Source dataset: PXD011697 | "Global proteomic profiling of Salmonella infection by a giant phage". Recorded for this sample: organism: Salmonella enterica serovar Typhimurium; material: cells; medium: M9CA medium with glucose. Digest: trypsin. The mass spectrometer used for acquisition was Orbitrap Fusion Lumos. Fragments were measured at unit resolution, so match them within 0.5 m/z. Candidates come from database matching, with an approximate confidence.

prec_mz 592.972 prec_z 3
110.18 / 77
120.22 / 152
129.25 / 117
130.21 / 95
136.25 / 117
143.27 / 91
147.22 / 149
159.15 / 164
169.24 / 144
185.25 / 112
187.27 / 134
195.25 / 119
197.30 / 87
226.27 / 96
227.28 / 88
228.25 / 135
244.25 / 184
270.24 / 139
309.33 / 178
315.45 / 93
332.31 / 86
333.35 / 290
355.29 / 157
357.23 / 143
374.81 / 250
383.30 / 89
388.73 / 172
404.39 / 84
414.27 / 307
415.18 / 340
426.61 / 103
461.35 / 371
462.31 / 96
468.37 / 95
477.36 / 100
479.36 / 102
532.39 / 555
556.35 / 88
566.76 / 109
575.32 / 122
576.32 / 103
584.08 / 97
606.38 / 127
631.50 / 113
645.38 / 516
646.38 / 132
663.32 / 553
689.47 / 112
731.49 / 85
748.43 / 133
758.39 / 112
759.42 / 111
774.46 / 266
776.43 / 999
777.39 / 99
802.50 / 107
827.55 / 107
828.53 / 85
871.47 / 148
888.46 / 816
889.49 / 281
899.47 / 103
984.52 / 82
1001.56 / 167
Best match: GHNPAEGLINELAGAWK
Certainty: confident
Molecular formula: C79H121N23O24; Calculated monoisotopic mass: 1775.8955 Da; Explained intensity: 54%; Precursor neutral mass: 1775.894 Da; Residues the ladder does not order: G1-A5
Interpreted peaks:
- imm H, 110.18
- y1, 147.22
- imm W, 159.15
- b7++, 332.31
- y2, 333.35
- b8++, 388.73
- y3, 404.39
- y4, 461.35
- y4 isotope, 462.31
- b5, 477.36
- y5, 532.39
- b11++, 566.76
- b6, 606.38
- y6, 645.38
- y6 isotope, 646.38
- b7, 663.32
- b8-H2O, 758.39
- y7, 774.46
- b8, 776.43
- b8 isotope, 777.39
- b9-H2O or y8-NH3, 871.47
- y8, 888.46
- y9-NH3, 984.52
- y9, 1001.56